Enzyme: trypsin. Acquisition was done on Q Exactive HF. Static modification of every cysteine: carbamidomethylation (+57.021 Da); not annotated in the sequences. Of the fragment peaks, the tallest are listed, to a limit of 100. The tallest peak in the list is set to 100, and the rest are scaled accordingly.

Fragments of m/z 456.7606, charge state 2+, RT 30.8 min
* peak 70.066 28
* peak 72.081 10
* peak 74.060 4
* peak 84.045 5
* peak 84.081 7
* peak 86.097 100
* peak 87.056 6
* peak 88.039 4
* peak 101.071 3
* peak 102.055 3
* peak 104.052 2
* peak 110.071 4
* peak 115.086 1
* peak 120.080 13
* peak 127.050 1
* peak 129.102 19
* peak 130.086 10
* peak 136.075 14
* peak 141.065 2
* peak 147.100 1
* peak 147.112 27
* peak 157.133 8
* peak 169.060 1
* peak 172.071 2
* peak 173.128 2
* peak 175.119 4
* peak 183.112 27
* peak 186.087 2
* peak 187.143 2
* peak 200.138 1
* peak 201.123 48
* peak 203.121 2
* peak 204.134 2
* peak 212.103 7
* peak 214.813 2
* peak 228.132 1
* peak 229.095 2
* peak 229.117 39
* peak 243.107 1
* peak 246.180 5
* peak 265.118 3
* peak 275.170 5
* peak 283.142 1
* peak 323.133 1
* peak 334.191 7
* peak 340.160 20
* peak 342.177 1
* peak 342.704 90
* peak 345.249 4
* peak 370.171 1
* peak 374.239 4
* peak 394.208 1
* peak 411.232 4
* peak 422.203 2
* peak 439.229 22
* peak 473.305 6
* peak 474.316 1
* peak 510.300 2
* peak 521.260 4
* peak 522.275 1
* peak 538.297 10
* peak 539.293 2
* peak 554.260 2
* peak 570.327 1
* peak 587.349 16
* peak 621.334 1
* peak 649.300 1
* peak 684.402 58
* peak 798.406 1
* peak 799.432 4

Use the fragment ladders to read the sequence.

A precursor at m/z 456.7606 with charge 2+ means a neutral mass of 911.507 Da.

Starting from water plus a proton (19.018), the y series reads from the C-terminus:
y1 147.112: +128.094 = K
y2 246.180: +99.068 = V
y3 345.249: +99.069 = V
y4 473.305: +128.056 = Q
y5 587.349: +114.044 = N
y6 684.402: +97.053 = P
y7 799.432: +115.030 = D
Spacing between the final y ion and MH+: 113.08 = L/I

The peptide matched here is LDPNQVVK; its mass is calculated as 911.508 Da. Note that the steps do not separate L from I.

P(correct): 0.99
Fragment matches: 147.11: y1, 246.18: y2, 345.25: y3, 473.31: y4, 587.35: y5, 684.40: y6, 342.70: y6^2, 799.43: y7, 229.12: b2, 129.10: y1-H2O, 130.09: y1-NH3, 570.33: y5-NH3, 334.19: y6-NH3^2, 422.20: b4-H2O, 201.12: a2, 200.14: QV-CO internal, 212.10: PN internal, 228.13: QV internal, 243.11: NQ internal, 340.16: PNQ internal, 342.18: NQV internal, 439.23: PNQV internal, 538.30: PNQVV internal, 70.07: imm. P, 72.08: imm. V, 84.05: imm. Q-NH3, 84.08: imm. K-NH3, 86.10: imm. L/I, 87.06: imm. N, 88.04: imm. D, 101.07: imm. Q